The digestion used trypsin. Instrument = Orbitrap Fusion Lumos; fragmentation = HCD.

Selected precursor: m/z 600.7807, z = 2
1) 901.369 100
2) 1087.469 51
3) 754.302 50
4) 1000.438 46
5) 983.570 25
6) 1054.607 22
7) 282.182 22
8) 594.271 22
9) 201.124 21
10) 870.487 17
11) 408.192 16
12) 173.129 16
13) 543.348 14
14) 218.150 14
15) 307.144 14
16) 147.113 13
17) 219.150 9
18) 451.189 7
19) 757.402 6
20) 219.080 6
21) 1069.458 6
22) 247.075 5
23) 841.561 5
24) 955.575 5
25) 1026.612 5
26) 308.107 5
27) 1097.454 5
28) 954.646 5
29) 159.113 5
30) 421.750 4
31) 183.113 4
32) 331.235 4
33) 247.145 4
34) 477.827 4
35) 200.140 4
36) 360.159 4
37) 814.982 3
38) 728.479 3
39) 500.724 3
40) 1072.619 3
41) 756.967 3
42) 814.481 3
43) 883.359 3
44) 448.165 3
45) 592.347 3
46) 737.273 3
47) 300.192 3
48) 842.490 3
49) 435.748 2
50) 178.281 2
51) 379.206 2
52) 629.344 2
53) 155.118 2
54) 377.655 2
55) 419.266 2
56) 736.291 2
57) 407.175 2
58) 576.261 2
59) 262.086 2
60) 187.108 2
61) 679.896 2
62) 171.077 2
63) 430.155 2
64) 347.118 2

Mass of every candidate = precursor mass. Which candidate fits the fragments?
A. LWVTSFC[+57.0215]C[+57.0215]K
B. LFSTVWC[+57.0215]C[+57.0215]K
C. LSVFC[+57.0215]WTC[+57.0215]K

C
Looking at matched b and y ions, we get 3 for A, 3 for B and 13 for C.

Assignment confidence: confident
Peaks accounted for: 147.113 -> y1, 307.144 -> y2, 408.192 -> y3, 594.271 -> y4, 754.302 -> y5, 377.655 -> y5^2+, 901.369 -> y6, 451.189 -> y6^2+, 1000.438 -> y7, 500.724 -> y7^2+, 1087.469 -> y8, 201.124 -> b2, 300.192 -> b3, 576.261 -> y4-18, 736.291 -> y5-18, 737.273 -> y5-17, 883.359 -> y6-18, 1069.458 -> y8-18, 183.113 -> b2-18, 282.182 -> b3-18, 173.129 -> a2, 159.113 -> int SV-28, 187.108 -> int SV, 219.150 -> int VF-28, 247.145 -> int VF, 262.086 -> int TC[+57.0215], 308.107 -> int FC[+57.0215], 347.118 -> int C[+57.0215]W, 407.175 -> int VFC[+57.0215], 430.155 -> int C[+57.0215]WT-18, 448.165 -> int C[+57.0215]WT